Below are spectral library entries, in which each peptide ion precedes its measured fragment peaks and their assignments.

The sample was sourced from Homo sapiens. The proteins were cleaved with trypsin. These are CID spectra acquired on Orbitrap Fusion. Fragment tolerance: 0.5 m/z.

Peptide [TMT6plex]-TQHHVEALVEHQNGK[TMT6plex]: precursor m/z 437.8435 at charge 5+
217.11 1
230.18 2
256.78 1
311.91 1
321.30 11
329.32 2
335.66 1
338.83 2
341.85 8
344.94 17 b7^3+
345.99 1
347.67 18 y7^3+
353.35 2
366.19 5
367.41 7
371.36 1
372.61 1
373.42 19
375.29 1
376.33 7 y1
377.36 1 y1 13C
378.11 1
379.73 4
382.72 7
385.34 5
392.04 1
394.34 3
398.14 1
399.98 1
403.44 7
405.84 3
406.79 5
407.47 2
408.19 1
409.01 3
410.82 7
412.00 1
414.36 1
415.64 3
416.93 14 b5^2+
420.17 7
421.10 1
422.13 4
423.38 8
426.15 8
427.63 4
428.68 7
429.40 4
431.00 16
431.98 6
433.28 3 y2
453.68 11
455.97 1
459.12 2
460.25 1
462.65 25
467.98 2
470.19 2
471.36 43 y6^2+
472.59 3
476.75 2
481.41 14 b6^2+
485.55 2
488.02 1
502.98 5
503.89 2
504.57 2
505.30 1
508.06 4
512.38 23
515.90 2
516.93 100 b7^2+
518.76 2
520.96 72 y7^2+
525.35 1
530.61 1
532.71 1
541.48 1
542.90 2
547.22 12 y3 or b12^3+
553.07 2
559.56 5
564.54 3
569.08 4
570.52 2
573.50 72 b8^2+
576.36 2
577.53 9 y8^2+
579.07 2
581.50 2
584.93 7
585.57 3
604.21 2
613.05 7
623.08 2
687.44 1
718.20 1
Estimated confidence: 99%

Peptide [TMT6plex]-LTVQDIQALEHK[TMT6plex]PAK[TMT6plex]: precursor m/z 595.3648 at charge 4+
230.16 12
272.98 3
313.29 3
343.24 4 b1
347.17 3
357.08 5
376.29 16 y1
393.96 5
426.18 4
427.71 5
436.69 5
444.26 4 b2
447.18 3 y2
450.32 9 b6^2+
451.39 22 y4^2+ or y8^3+
460.13 3
470.98 3
473.39 4
488.27 10
489.33 5
490.31 4
494.05 5
495.47 5
496.32 3
505.22 4
508.51 4
514.27 8 b7^2+
516.22 3
517.31 6
519.27 4
520.06 47 y5^2+
521.44 4
523.46 3
525.35 8 b3-18
526.16 3 b3-18 13C
531.80 18 y10^3+
534.32 3
539.24 9
541.29 3
542.18 3
543.32 11 b3
544.41 62 y3
545.44 9 y3 13C
546.54 3
549.29 3
550.04 26 b8^2+
557.46 5
560.47 11
563.32 82
565.22 4
567.51 5
568.92 19
573.64 5
574.40 5
575.34 9
576.11 3
577.34 10
578.36 4
579.36 5
580.15 5
580.95 4
582.46 5
584.21 40 y6^2+
586.33 27
587.33 4
589.11 4
602.42 3
603.31 7
606.67 8
612.58 100 b12^3+
617.00 9
624.10 9
625.33 3
633.31 8
640.00 3
641.06 34 y7^2+
649.19 5
671.41 7 b4
672.41 3 b4 13C
676.64 46 y8^2+
679.62 3
686.01 3
705.14 8
725.68 6
731.95 22 y9-17^2+ or y9-18^2+
739.45 12 b11^2+
740.26 22 y9^2+
741.06 23
741.91 7
785.48 5
786.35 37 b5
787.60 14
796.77 3
815.43 3
854.98 4
899.33 10 b6
900.41 4 b6 13C
1027.19 4
1098.33 4
1340.66 3 b10
Estimated confidence: 99%

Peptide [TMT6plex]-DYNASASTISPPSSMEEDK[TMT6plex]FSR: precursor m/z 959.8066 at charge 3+
345.30 7
381.92 6
383.78 23 y4^2+
384.46 16
417.28 4
460.79 4
502.40 4
505.63 4 y6^2+
508.16 6 b2
593.95 5
622.21 11 b3
623.22 5 b3 13C
693.27 10 b4
694.30 5 b4 13C
714.87 4
723.09 6
762.32 7
763.26 5
766.42 13 y4
767.44 4 y4 13C
771.54 9 y11^2+
772.47 6
780.23 10 b5
781.19 6 b5 13C
811.40 21
819.54 19
820.47 100
833.22 5 b6-18
851.20 14 b6
852.29 10
853.35 4
854.73 8
859.15 12
863.91 66 y13^2+
873.10 6
900.11 4
903.32 4
906.74 14
919.92 15 y14^2+
920.96 11
921.95 5
924.05 8
924.79 12
926.83 5
928.15 5
929.05 5
929.94 4
933.07 5
937.83 8
938.94 22
940.52 12
942.31 9
943.96 4
944.64 5
948.35 8
950.23 5
1010.25 4
1014.20 5
1014.83 6
1021.07 12
1022.17 13
1039.18 11
1040.33 11
1049.56 5 y17^2+
1093.14 6 y18^2+
1093.96 5
1129.10 7
1134.19 11
1135.41 8
1136.32 4
1152.26 10
1153.22 10
1154.36 4
1185.93 10 y20^2+
1221.26 9
1222.31 7
1223.30 6
1239.31 21 b10
1240.31 29
1241.31 10
1267.31 6
1267.91 8
1325.53 7
1352.30 7 b21^2+
1353.15 7
1353.97 5
1361.35 30
1362.22 20
1363.25 21
1541.78 5 y11
1542.79 13
1543.71 7
1621.85 5
1638.95 12
1639.88 22
1640.87 18
1725.90 4 y13
1726.93 12
1727.90 8
1729.07 4
Estimated confidence: 99%